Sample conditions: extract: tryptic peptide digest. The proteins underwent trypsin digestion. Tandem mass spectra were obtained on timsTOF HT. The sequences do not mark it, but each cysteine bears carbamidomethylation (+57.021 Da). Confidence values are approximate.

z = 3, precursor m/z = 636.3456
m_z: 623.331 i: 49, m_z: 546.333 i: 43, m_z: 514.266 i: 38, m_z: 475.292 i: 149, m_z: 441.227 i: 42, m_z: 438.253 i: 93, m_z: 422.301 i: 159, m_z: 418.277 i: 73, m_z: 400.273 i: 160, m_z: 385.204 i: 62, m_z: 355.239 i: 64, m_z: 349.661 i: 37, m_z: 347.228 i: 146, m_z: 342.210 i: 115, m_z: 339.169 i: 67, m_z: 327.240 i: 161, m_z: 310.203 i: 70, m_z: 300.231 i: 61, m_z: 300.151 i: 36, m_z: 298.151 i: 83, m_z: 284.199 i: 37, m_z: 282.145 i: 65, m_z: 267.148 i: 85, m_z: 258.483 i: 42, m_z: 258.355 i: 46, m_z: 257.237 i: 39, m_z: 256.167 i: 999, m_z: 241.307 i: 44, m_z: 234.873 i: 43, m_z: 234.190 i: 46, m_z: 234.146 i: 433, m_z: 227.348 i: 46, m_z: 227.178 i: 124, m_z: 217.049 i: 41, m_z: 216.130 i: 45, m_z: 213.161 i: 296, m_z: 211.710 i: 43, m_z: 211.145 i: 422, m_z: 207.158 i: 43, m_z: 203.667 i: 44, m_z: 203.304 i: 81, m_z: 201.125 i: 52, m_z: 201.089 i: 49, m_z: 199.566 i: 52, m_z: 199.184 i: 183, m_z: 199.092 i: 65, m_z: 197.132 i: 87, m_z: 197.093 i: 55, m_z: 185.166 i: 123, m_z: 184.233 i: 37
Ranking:
#1 AALVEAVNHIDDIAGALSK (0.55)
Measured neutral mass: 1906.015 Da
Fragment assignments: 234.146 (y2), 347.228 (y3), 418.277 (y4), 475.292 (y5), 546.333 (y6), 256.167 (b3), 355.239 (b4), 201.125 (y4-NH3(2+)), 327.240 (a4), 284.199 (int ALV)